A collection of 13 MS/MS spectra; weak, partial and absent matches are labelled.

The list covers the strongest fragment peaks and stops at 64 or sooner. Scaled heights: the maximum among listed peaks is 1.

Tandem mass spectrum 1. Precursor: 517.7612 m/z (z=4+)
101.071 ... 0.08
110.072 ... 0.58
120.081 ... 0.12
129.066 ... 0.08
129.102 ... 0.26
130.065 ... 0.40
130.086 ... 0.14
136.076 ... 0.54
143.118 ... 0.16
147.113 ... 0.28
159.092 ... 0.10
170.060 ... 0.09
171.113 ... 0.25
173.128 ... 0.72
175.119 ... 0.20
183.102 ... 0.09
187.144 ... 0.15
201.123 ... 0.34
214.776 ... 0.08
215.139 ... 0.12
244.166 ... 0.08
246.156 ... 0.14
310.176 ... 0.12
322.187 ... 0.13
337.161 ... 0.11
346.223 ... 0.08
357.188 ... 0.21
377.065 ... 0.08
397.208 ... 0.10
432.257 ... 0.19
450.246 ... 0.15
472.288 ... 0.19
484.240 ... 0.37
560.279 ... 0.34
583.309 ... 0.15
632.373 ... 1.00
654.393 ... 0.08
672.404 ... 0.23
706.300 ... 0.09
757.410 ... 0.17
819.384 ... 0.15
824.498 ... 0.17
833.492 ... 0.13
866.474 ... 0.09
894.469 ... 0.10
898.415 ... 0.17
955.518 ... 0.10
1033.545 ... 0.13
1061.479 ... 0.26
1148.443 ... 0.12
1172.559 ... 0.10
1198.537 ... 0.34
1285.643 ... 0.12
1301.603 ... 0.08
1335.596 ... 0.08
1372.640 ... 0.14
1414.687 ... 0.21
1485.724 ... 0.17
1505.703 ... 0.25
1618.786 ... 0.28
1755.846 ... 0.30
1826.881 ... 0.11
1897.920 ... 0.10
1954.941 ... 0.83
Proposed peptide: no reliable match

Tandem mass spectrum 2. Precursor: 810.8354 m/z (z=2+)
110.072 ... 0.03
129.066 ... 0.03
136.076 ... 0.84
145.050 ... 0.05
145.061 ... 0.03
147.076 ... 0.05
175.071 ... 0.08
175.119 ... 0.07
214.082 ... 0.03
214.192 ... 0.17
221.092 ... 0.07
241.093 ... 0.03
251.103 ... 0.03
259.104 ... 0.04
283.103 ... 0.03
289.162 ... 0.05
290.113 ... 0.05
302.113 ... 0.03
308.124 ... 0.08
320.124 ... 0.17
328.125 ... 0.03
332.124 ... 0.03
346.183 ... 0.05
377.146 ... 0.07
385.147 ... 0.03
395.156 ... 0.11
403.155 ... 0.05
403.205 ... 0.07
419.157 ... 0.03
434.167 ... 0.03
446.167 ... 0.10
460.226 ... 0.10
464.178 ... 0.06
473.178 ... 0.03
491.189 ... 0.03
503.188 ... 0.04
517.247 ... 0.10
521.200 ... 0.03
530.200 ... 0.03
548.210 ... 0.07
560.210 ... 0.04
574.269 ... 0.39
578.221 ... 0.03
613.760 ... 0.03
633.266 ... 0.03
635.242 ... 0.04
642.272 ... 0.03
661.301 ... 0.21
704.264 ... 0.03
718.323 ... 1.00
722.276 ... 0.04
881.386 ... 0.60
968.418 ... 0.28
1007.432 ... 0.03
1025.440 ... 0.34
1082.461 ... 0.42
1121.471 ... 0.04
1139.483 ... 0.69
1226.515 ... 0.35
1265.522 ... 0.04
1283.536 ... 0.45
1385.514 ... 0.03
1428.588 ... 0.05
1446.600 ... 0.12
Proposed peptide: SSYGSGGGSYGSGGGGGGGR
How sure: high, 99%
Alternatives: none
Fragment ions: 175.119 [y1] | 289.162 [y3] | 346.183 [y4] | 403.205 [y5] | 460.226 [y6] | 517.247 [y7] | 574.269 [y8] | 661.301 [y9] | 718.323 [y10] | 881.386 [y11] | 968.418 [y12] | 1025.440 [y13] | 1082.461 [y14] | 1139.483 [y15] | 1226.515 [y16] | 613.760 [y16²⁺] | 1283.536 [y17] | 642.272 [y17²⁺] | 1446.600 [y18] | 175.071 [b2] | 395.156 [b4] | 1007.432 [y13-H2O] | 1121.471 [y15-H2O] | 1265.522 [y17-H2O] | 633.266 [y17-H2O²⁺] | 1428.588 [y18-H2O] | 320.124 [b3-H2O] | 377.146 [b4-H2O] | 464.178 [b5-H2O] | 521.200 [b6-H2O] | 578.221 [b7-H2O] | 635.242 [b8-H2O] | 722.276 [b9-H2O] | 147.076 [a2] | 145.061 [int GS] | 221.092 [int YG] | 251.103 [int SY] | 259.104 [int GSGG] | 290.113 [int SYG-H2O] | 308.124 [int SYG] | 136.076 [imm Y]

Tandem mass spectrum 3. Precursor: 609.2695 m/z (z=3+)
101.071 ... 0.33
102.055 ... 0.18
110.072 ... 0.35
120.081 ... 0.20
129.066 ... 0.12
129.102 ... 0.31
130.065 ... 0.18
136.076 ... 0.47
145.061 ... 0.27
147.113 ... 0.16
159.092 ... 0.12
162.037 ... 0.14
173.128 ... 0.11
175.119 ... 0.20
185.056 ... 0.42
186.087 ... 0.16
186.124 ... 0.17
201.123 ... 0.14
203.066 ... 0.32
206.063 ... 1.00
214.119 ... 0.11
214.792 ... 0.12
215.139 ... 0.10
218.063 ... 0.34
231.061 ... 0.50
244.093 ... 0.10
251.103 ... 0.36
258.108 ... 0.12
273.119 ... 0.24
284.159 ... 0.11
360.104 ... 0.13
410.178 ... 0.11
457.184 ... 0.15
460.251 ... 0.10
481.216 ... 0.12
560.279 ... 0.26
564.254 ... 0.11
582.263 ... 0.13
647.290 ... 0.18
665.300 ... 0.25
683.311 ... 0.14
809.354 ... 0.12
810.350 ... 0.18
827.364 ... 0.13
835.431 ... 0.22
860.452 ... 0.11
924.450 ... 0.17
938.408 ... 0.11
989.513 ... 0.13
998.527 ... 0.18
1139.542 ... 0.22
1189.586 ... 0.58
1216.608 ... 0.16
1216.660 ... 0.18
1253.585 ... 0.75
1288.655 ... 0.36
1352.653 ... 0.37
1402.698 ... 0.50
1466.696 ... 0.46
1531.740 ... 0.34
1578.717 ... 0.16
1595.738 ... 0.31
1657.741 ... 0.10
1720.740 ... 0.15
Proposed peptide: DDENVNSQPFM[Oxidation]RW[Oxidation]R
How sure: low, 60%
Alternatives: none
Fragment ions: 175.119 [y1] | 924.450 [y6] | 1139.542 [y8] | 1253.585 [y9] | 1352.653 [y10] | 1466.696 [y11] | 1595.738 [y12] | 231.061 [b2] | 360.104 [b3] | 860.452 [y6-CH4SO] | 1189.586 [y9-CH4SO] | 1288.655 [y10-CH4SO] | 1402.698 [y11-CH4SO] | 1531.740 [y12-CH4SO] | 1578.717 [y12-NH3] | 203.066 [a2] | 101.071 [imm Q] | 102.055 [imm E] | 120.081 [imm F] | 159.092 [imm W]

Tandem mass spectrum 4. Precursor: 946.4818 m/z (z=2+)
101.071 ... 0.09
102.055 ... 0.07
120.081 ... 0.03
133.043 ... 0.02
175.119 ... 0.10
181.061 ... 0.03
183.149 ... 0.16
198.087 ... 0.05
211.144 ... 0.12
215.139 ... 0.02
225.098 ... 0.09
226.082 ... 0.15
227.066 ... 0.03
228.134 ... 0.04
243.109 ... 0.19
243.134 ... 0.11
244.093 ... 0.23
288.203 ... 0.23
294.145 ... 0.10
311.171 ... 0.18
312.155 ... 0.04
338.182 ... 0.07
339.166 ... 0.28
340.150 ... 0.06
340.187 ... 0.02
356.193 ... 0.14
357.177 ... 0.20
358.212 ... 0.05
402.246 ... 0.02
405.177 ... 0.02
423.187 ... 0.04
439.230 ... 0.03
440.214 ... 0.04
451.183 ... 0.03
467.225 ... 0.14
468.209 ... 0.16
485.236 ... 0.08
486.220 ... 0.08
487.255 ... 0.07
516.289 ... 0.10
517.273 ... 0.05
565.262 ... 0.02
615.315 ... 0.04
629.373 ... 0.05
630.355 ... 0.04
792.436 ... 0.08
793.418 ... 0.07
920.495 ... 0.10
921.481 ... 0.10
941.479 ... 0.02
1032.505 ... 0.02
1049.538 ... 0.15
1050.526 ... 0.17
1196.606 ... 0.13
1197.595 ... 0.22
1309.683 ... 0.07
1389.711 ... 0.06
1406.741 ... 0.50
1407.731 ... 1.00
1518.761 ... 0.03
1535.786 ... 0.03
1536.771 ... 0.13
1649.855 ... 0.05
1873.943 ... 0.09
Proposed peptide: QNLEPLFEQ[Deamidated]YINNLR
How sure: low, 40%
Alternatives: QNLEPLFEQYIN[Deamidated]NLR (very low, 10%)
Fragment ions, assuming the first: 175.119 [y1] | 288.203 [y2] | 402.246 [y3] | 516.289 [y4] | 629.373 [y5] | 792.436 [y6] | 921.481 [y7] | 1050.526 [y8] | 1197.595 [y9] | 1407.731 [y11] | 1536.771 [y12] | 1649.855 [y13] | 243.109 [b2] | 356.193 [b3] | 485.236 [b4] | 1032.505 [y8-H2O] | 1389.711 [y11-H2O] | 1518.761 [y12-H2O] | 225.098 [b2-H2O] | 226.082 [b2-NH3] | 338.182 [b3-H2O] | 339.166 [b3-NH3] | 467.225 [b4-H2O] | 468.209 [b4-NH3] | 565.262 [b5-NH3] | 101.071 [a1] | 183.149 [int PL-CO] | 211.144 [int PL] | 215.139 [int LE-CO] | 228.134 [int NL] | 243.134 [int LE] | 340.187 [int LEP] | 357.177 [int NLE] | 358.212 [int PLF] | 487.255 [int EPLF] | 102.055 [imm E] | 120.081 [imm F]

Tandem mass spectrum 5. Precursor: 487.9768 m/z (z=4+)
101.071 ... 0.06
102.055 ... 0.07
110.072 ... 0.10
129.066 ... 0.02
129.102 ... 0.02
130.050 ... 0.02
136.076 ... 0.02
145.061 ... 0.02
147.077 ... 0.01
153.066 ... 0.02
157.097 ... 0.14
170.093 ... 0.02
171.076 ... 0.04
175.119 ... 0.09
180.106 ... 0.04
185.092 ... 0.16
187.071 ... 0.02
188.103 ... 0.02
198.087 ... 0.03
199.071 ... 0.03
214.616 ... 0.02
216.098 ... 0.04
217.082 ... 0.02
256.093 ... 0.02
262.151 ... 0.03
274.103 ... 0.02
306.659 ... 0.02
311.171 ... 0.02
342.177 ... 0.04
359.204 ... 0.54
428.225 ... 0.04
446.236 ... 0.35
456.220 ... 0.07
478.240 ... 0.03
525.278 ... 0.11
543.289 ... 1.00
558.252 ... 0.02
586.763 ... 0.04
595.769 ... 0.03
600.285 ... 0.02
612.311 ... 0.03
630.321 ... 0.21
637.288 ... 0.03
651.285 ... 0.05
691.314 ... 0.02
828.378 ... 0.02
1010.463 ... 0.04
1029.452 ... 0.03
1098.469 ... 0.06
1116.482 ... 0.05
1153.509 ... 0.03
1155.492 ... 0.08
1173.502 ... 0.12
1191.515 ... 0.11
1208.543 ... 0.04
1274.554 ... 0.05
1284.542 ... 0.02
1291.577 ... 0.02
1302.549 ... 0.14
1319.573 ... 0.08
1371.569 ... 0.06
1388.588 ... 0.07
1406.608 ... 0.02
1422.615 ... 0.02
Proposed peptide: QSLGHGQHGSGSGQ[Deamidated]SPSPSR
How sure: low, 45%
Alternatives: QSLGHGQ[Deamidated]HGSGSGQSPSPSR (very low, 35%)
Fragment ions, assuming the first: 175.119 [y1] | 262.151 [y2] | 359.204 [y3] | 180.106 [y3²⁺] | 446.236 [y4] | 543.289 [y5] | 630.321 [y6] | 216.098 [b2] | 595.769 [b13²⁺] | 1319.573 [b14] | 1406.608 [b15] | 342.177 [y3-NH3] | 428.225 [y4-H2O] | 214.616 [y4-H2O²⁺] | 525.278 [y5-H2O] | 612.311 [y6-H2O] | 306.659 [y6-H2O²⁺] | 198.087 [b2-H2O] | 199.071 [b2-NH3] | 311.171 [b3-H2O] | 691.314 [b7-NH3] | 828.378 [b8-NH3] | 1029.452 [b11-NH3] | 1116.482 [b12-NH3] | 558.252 [b12-H2O²⁺] | 1173.502 [b13-NH3] | 586.763 [b13-H2O²⁺] | 1302.549 [b14-NH3] | 651.285 [b14-H2O²⁺] | 1388.588 [b15-H2O] | 101.071 [a1] | 188.103 [a2] | 1291.577 [a14] | 145.061 [int GS] | 157.097 [int SP-CO] | 185.092 [int SP] | 187.071 [int GQ[Deamidated]] | 217.082 [int Q[Deamidated]S] | 256.093 [int SGQ[Deamidated]-H2O] | 274.103 [int SGQ[Deamidated]] | 110.072 [imm H]

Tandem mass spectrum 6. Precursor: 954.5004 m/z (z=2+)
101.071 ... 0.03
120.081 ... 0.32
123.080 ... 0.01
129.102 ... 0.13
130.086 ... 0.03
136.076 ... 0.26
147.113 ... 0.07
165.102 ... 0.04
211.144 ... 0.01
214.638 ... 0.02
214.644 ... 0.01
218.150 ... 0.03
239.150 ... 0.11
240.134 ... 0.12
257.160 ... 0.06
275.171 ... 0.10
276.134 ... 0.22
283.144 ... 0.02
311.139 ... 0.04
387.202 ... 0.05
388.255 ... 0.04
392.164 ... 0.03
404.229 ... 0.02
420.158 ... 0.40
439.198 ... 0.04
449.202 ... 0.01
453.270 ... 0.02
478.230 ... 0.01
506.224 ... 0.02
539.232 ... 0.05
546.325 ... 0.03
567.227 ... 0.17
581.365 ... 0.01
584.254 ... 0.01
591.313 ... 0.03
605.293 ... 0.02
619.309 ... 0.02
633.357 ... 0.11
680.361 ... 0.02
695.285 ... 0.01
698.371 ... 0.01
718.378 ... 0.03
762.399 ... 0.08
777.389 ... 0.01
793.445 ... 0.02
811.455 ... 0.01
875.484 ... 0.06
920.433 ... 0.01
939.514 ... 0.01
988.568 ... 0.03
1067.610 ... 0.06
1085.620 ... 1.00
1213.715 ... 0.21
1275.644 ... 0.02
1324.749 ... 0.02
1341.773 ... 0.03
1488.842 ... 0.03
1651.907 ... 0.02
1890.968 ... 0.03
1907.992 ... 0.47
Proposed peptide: C[Pyro-carbamidomethyl]LYFQKPLLESGTLGAK
How sure: medium, 75%
Alternatives: none
Fragment ions: 147.113 [y1] | 218.150 [y2] | 275.171 [y3] | 388.255 [y4] | 546.325 [y6] | 633.357 [y7] | 762.399 [y8] | 875.484 [y9] | 988.568 [y10] | 1085.620 [y11] | 1213.715 [y12] | 1341.773 [y13] | 1488.842 [y14] | 1651.907 [y15] | 420.158 [b3] | 567.227 [b4] | 695.285 [b5] | 920.433 [b7] | 1275.644 [b10] | 129.102 [y1-H2O] | 130.086 [y1-NH3] | 257.160 [y3-H2O] | 1067.610 [y11-H2O] | 1324.749 [y13-NH3] | 392.164 [a3] | 539.232 [a4] | 1907.992 [prec] | 211.144 [int PL] | 276.134 [int FQ] | 283.144 [int YF-CO] | 311.139 [int YF] | 404.229 [int FQK] | 439.198 [int YFQ] | 453.270 [int PLLE] | 101.071 [imm Q] | 120.081 [imm F] | 136.076 [imm Y]

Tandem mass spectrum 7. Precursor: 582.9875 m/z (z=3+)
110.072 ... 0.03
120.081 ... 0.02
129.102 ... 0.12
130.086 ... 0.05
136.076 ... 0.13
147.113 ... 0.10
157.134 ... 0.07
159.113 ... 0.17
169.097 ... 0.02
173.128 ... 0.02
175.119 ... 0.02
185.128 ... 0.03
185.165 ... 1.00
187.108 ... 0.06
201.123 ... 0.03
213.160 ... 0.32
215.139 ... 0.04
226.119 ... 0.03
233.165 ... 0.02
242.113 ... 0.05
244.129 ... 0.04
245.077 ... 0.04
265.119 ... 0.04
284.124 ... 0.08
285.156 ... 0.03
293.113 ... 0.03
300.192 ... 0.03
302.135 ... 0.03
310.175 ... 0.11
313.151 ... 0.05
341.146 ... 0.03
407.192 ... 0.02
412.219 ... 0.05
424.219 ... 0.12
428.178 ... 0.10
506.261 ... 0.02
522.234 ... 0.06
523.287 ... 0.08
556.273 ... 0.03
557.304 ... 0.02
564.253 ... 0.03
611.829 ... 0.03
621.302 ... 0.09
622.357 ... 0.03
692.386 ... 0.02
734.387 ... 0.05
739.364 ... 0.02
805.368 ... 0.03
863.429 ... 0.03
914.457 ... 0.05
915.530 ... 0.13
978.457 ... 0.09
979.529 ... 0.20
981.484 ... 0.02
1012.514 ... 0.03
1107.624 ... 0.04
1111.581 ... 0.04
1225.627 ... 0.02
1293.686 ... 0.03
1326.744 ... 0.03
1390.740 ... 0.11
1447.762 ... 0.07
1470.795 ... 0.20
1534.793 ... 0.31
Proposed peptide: no peptide assigned

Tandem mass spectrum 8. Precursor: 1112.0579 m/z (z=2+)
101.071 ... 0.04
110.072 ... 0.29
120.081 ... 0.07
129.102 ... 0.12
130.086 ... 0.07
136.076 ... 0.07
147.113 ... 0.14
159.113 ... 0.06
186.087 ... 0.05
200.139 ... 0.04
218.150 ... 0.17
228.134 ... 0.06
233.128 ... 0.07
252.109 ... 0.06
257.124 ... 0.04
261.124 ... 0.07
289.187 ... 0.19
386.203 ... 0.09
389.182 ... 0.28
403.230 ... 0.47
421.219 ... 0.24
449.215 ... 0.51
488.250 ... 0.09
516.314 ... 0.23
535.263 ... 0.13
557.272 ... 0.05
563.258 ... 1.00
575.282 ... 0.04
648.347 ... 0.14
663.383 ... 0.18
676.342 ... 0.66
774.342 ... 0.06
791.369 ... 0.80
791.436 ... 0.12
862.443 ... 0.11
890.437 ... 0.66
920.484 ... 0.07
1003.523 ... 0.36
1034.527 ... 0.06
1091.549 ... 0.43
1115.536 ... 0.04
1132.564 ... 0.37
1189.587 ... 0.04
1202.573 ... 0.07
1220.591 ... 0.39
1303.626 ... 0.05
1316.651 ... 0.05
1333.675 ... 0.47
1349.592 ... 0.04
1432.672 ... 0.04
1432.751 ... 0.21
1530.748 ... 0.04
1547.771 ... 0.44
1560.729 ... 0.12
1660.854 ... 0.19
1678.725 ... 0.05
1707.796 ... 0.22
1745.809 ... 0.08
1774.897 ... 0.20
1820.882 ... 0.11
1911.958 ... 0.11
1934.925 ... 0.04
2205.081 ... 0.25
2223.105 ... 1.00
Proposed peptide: not identified

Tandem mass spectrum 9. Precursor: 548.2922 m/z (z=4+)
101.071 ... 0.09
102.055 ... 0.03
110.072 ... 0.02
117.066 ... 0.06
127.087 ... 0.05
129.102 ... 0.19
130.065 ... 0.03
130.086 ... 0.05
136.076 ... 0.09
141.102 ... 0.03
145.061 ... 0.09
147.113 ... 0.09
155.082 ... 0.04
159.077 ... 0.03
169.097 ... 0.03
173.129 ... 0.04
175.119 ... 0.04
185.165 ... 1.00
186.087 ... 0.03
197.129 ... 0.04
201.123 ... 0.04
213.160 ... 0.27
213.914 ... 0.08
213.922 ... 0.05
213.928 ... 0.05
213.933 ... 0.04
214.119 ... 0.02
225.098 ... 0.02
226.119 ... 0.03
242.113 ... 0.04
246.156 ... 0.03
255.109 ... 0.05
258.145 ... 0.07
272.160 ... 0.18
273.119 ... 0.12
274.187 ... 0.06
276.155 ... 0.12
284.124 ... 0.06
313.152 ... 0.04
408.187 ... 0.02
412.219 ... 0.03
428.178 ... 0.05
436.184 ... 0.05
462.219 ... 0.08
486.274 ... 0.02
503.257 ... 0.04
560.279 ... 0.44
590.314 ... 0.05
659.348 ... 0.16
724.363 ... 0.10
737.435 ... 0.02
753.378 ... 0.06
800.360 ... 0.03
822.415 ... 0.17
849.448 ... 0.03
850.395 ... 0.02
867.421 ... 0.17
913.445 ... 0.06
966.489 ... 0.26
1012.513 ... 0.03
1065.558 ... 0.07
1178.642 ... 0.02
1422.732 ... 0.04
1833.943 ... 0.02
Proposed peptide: unknown

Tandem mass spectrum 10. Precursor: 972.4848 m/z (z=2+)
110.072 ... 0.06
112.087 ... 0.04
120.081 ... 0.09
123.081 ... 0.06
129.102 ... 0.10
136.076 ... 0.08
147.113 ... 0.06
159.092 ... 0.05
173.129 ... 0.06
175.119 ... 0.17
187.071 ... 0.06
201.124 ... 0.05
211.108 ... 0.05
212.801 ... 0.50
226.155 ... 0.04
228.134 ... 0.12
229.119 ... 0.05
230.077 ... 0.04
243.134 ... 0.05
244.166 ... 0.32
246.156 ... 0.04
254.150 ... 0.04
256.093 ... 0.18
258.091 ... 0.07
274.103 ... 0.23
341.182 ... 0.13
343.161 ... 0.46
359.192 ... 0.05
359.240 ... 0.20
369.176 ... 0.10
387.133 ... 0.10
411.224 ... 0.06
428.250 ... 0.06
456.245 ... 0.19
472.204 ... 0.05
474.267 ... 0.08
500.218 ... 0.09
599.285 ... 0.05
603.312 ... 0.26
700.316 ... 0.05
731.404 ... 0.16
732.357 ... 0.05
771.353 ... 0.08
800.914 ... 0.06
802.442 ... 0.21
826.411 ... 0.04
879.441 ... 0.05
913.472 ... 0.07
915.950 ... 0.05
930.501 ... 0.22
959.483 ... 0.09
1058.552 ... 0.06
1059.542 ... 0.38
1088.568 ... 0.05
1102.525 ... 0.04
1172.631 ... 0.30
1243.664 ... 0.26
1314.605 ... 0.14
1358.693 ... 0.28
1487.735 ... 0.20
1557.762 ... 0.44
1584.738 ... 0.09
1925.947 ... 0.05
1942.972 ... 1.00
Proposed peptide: LNDLEDALQ[Deamidated]QAKEDLAR isolated at M+1
How sure: fairly high, 90%
Alternatives: none
Fragment ions: 175.119 [y1] | 246.156 [y2] | 359.240 [y3] | 474.267 [y4] | 603.312 [y5] | 731.404 [y6] | 802.442 [y7] | 930.501 [y8] | 1059.542 [y9] | 1172.631 [y10] | 1243.664 [y11] | 1358.693 [y12] | 1487.735 [y13] | 800.914 [y14²⁺] | 228.134 [b2] | 343.161 [b3] | 456.245 [b4] | 700.316 [b6] | 771.353 [b7] | 1584.738 [b14] | 913.472 [y8-NH3] | 211.108 [b2-NH3] | 428.250 [a4] | 1942.972 [prec] | 187.071 [int DA] | 201.124 [int DL-CO] | 229.119 [int DL] | 230.077 [int ND] | 243.134 [int LE] | 472.204 [int NDLE] | 112.087 [imm R-NH3]

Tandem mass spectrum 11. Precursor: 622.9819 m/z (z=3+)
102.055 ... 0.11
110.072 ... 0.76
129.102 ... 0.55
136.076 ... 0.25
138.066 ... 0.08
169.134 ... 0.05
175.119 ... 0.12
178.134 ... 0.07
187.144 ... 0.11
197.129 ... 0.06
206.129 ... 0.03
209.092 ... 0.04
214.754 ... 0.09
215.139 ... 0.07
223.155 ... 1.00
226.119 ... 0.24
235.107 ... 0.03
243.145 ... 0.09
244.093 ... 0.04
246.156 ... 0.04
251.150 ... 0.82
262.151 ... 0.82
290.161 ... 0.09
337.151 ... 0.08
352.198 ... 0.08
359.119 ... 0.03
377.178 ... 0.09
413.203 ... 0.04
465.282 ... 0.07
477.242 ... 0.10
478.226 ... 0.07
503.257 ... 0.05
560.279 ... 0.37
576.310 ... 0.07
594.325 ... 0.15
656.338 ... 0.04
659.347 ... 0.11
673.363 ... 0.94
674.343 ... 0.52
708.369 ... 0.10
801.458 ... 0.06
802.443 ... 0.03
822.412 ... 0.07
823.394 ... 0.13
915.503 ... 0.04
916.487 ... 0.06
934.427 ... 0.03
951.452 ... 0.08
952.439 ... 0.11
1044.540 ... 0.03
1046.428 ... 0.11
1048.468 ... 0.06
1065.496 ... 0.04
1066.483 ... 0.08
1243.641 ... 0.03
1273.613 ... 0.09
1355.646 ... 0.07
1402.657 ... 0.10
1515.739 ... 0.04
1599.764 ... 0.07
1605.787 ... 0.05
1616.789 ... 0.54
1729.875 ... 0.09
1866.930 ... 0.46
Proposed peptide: HITLENN[Deamidated]ENKPVTNSR
How sure: medium, 80%
Alternatives: HITLENNENKPVTN[Deamidated]SR (very low, 15%)
Fragment ions, assuming the first: 175.119 [y1] | 262.151 [y2] | 477.242 [y4] | 576.310 [y5] | 673.363 [y6] | 801.458 [y7] | 915.503 [y8] | 1044.540 [y9] | 1273.613 [y11] | 1402.657 [y12] | 1515.739 [y13] | 1616.789 [y14] | 1729.875 [y15] | 251.150 [b2] | 352.198 [b3] | 465.282 [b4] | 594.325 [b5] | 708.369 [b6] | 823.394 [b7] | 952.439 [b8] | 1066.483 [b9] | 1605.787 [b14] | 656.338 [y6-NH3] | 1599.764 [y14-NH3] | 934.427 [b8-H2O] | 1048.468 [b9-H2O] | 223.155 [a2] | 1866.930 [prec] | 169.134 [int PV-CO] | 187.144 [int IT-CO] | 197.129 [int PV] | 215.139 [int IT] | 243.145 [int NK] | 244.093 [int EN] | 359.119 [int ENN[Deamidated]] | 102.055 [imm E] | 110.072 [imm H]

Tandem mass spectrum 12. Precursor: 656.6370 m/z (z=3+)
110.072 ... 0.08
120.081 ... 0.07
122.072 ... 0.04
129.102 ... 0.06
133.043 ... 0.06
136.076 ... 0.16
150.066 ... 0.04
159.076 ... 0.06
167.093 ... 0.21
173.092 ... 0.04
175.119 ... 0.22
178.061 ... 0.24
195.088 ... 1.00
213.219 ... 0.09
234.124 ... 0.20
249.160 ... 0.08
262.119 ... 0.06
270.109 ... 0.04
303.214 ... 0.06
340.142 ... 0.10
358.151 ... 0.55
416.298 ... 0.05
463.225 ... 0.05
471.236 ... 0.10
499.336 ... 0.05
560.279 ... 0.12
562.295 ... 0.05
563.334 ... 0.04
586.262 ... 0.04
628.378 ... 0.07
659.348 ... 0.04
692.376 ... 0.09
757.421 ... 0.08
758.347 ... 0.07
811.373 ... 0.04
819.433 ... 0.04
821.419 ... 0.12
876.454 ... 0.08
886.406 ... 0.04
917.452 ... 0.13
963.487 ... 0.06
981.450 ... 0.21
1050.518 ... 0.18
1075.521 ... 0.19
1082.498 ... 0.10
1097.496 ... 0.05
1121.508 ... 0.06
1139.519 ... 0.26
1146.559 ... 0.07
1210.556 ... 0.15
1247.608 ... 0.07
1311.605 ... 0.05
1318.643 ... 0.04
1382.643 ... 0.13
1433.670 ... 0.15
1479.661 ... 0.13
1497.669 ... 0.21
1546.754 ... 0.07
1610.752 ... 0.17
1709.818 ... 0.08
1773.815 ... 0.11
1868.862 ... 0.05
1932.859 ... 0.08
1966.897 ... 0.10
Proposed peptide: GHYLN[Deamidated]ATAGTC[Carbamidomethyl]EEM[Oxidation]IKR
How sure: high, 98%
Alternatives: none
Fragment ions: 175.119 [y1] | 303.214 [y2] | 416.298 [y3] | 563.334 [y4] | 692.376 [y5] | 821.419 [y6] | 981.450 [y7] | 1082.498 [y8] | 1139.519 [y9] | 1210.556 [y10] | 1311.605 [y11] | 1382.643 [y12] | 1497.669 [y13] | 1610.752 [y14] | 1773.815 [y15] | 195.088 [b2] | 358.151 [b3] | 471.236 [b4] | 586.262 [b5] | 758.347 [b7] | 886.406 [b9] | 499.336 [y4-CH4SO] | 628.378 [y5-CH4SO] | 757.421 [y6-CH4SO] | 917.452 [y7-CH4SO] | 1075.521 [y9-CH4SO] | 1121.508 [y9-H2O] | 1146.559 [y10-CH4SO] | 1247.608 [y11-CH4SO] | 1318.643 [y12-CH4SO] | 1433.670 [y13-CH4SO] | 1479.661 [y13-H2O] | 1546.754 [y14-CH4SO] | 1709.818 [y15-CH4SO] | 340.142 [b3-H2O] | 811.373 [b8-H2O] | 167.093 [a2] | 159.076 [int GT] | 173.092 [int AT] | 110.072 [imm H] | 133.043 [imm C(cam)] | 136.076 [imm Y]

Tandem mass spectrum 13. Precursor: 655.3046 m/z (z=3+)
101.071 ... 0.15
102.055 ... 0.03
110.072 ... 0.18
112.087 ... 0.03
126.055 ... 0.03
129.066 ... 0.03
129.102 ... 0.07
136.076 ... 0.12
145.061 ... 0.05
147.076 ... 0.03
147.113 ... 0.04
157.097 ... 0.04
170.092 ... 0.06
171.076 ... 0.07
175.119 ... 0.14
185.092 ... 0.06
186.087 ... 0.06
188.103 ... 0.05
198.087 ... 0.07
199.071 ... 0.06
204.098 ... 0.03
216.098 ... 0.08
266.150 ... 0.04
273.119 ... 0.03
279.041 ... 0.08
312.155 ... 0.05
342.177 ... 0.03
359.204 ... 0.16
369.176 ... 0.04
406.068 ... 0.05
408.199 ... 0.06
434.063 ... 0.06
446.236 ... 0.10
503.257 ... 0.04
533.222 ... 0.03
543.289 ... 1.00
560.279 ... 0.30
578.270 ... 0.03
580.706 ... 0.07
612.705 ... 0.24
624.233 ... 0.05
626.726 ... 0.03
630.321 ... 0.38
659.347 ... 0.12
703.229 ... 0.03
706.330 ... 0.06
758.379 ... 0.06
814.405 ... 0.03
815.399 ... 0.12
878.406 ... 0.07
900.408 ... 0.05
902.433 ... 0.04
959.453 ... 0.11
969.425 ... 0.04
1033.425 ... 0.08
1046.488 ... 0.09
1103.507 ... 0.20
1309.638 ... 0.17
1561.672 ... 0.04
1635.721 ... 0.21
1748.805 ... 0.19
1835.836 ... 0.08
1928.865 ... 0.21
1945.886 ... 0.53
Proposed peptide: QSLGH[Oxidation]GQHGSGSGQSPSPSR
How sure: medium, 70%
Alternatives: none
Fragment ions: 175.119 [y1] | 359.204 [y3] | 446.236 [y4] | 543.289 [y5] | 630.321 [y6] | 758.379 [y7] | 815.399 [y8] | 902.433 [y9] | 959.453 [y10] | 1046.488 [y11] | 1103.507 [y12] | 1635.721 [y17] | 1748.805 [y18] | 1835.836 [y19] | 216.098 [b2] | 342.177 [y3-NH3] | 1561.672 [y16-NH3] | 198.087 [b2-H2O] | 199.071 [b2-NH3] | 312.155 [b3-NH3] | 369.176 [b4-NH3] | 578.270 [b6-H2O] | 706.330 [b7-H2O] | 900.408 [b9-H2O] | 101.071 [a1] | 188.103 [a2] | 145.061 [int GS] | 157.097 [int SP-CO] | 185.092 [int SP] | 186.087 [int GQ] | 273.119 [int SGQ] | 110.072 [imm H] | 112.087 [imm R-NH3]

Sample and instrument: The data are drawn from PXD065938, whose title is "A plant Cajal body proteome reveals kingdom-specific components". Species sampled: Nicotiana benthamiana. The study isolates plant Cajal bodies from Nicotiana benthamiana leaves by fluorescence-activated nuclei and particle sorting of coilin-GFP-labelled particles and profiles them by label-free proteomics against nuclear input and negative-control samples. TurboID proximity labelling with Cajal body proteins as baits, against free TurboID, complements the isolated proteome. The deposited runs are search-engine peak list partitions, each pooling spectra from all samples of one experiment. Protein digestion was performed with trypsin. The software merged each recognised isotope cluster into one peak at charge 1.